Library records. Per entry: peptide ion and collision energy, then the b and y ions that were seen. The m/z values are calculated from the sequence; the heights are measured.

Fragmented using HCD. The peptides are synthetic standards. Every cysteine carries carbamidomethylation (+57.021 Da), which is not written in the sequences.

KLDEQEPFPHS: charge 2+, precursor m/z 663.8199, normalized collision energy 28
242.186 10 b(2)+
243.109 30 y(2)+
340.162 100 y(3)+
357.213 14 b(3)+
372.182 2 b(6)++
420.709 6 b(7)++
486.256 6 b(4)+
487.230 5 y(4)+
494.243 2 b(8)++
542.769 3 b(9)++
584.283 40 y(5)+
599.772 1 y(10)++
611.299 45 b(10)++
614.314 5 b(5)+
713.325 5 y(6)+
743.357 30 b(6)+
840.410 4 b(7)+
841.384 6 y(7)+
970.427 12 y(8)+
987.478 55 b(8)+
1084.531 8 b(9)+
1085.453 22 y(9)+
1198.537 11 y(10)+

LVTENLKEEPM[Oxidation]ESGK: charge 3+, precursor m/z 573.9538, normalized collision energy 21
213.160 23 b(2)+
314.207 1 b(3)+
332.652 2 y(6)++
528.782 2 b(9)++
639.306 3 y(11)++
664.297 3 y(6)+
703.827 4 y(12)++
754.351 100 y(13)++
803.885 7 y(14)++

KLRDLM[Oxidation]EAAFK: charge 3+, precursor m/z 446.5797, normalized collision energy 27
147.113 32 y(1)+
257.161 7 b(4)++
294.181 17 y(2)+
313.703 3 b(5)++
356.670 2 y(6)++
365.218 12 y(3)+
387.221 7 b(6)++
413.212 8 y(7)++
436.255 18 y(4)+
451.742 10 b(7)++
487.260 27 b(8)++
513.314 12 b(4)+
522.779 42 b(9)++
548.776 22 y(9)++
565.298 27 y(5)+
596.313 15 b(10)++
605.318 100 y(10)++
626.398 3 b(5)+
712.333 5 y(6)+
825.417 5 y(7)+
1044.551 7 b(9)+

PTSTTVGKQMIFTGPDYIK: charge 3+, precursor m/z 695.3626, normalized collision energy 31
147.113 38 y(1)+
199.108 47 b(2)+
260.197 12 y(2)+
286.140 9 b(3)+
387.187 7 b(4)+
423.260 19 y(3)+
450.743 16 b(9)++
470.742 3 y(8)++
488.235 9 b(5)+
516.263 10 b(10)++
572.805 3 b(11)++
587.304 17 b(6)+
635.340 21 y(5)+
644.325 5 b(7)+
646.339 5 b(12)++
692.361 55 y(6)+
696.863 3 b(13)++
720.881 7 y(12)++
725.374 3 b(14)++
749.392 16 y(13)++
772.420 14 b(8)+
793.409 66 y(7)+
798.926 7 y(14)++
849.450 14 y(15)++
899.974 12 y(16)++
900.479 22 b(9)+
940.477 100 y(8)+
943.490 33 y(17)++
994.014 28 y(18)++
1031.519 14 b(10)+
1053.562 34 y(9)+
1144.603 7 b(11)+
1184.602 22 y(10)+
1312.661 9 y(11)+
1497.777 9 y(13)+

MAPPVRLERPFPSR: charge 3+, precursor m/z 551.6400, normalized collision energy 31
175.119 56 y(1)+
203.085 44 b(2)+
302.166 4 y(5)++
359.204 12 y(3)+
380.217 40 y(6)++
525.797 100 b(9)++
603.325 100 y(5)+
647.858 32 b(11)++
677.391 40 y(11)++
725.917 100 y(12)++
739.900 24 b(13)++
761.436 20 y(13)++
894.487 12 b(8)+

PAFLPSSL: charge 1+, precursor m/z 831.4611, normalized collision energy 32
169.097 33 b(2)+
219.134 4 y(2)+
306.166 3 y(3)+
316.166 100 b(3)+
403.219 50 y(4)+
429.250 19 b(4)+
516.303 9 y(5)+
526.302 3 b(5)+
700.366 2 b(7)+

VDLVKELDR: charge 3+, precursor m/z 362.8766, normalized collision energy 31
175.119 40 y(1)+
215.103 11 b(2)+
290.146 8 y(2)+
328.187 6 b(3)+
330.687 34 y(5)++
380.222 22 y(6)++
403.230 27 y(3)+
436.764 12 y(7)++
494.277 38 y(8)++
532.273 78 y(4)+
660.367 100 y(5)+
759.436 34 y(6)+

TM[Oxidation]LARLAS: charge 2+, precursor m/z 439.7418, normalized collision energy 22
106.050 8 y(1)+
177.087 5 y(2)+
249.090 50 b(2)+
290.171 1 y(3)+
295.160 3 b(5)++
351.702 19 b(6)++
362.174 11 b(3)+
387.221 51 b(7)++
389.218 12 y(7)++
433.212 2 b(4)+
446.272 7 y(4)+
517.309 32 y(5)+
589.313 4 b(5)+
630.393 100 y(6)+
702.397 9 b(6)+
773.434 7 b(7)+
777.429 6 y(7)+

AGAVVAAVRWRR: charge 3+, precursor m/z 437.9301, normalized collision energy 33
129.066 25 b(2)+
175.119 100 y(1)+
200.103 27 b(3)+
299.171 6 b(4)+
398.240 2 b(5)+
422.257 7 y(6)++
457.775 39 y(7)++
507.309 79 y(8)++
517.299 4 y(3)+
556.844 36 y(9)++
592.362 19 y(10)++
620.873 45 y(11)++

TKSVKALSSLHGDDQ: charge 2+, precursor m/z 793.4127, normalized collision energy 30
147.076 31 y(1)+
230.150 56 b(2)+
317.182 22 b(3)+
416.250 34 b(4)+
544.345 24 b(5)+
571.211 77 y(5)+
576.840 24 b(11)++
605.351 19 b(12)++
662.865 37 b(13)++
678.841 34 y(13)++
684.295 18 y(6)+
720.378 100 b(14)++
728.466 24 b(7)+
742.889 16 y(14)++
858.359 53 y(8)+
971.443 31 y(9)+
1015.615 27 b(10)+
1042.480 66 y(10)+
1152.674 29 b(11)+
1170.575 50 y(11)+
1269.643 21 y(12)+
1356.675 36 y(13)+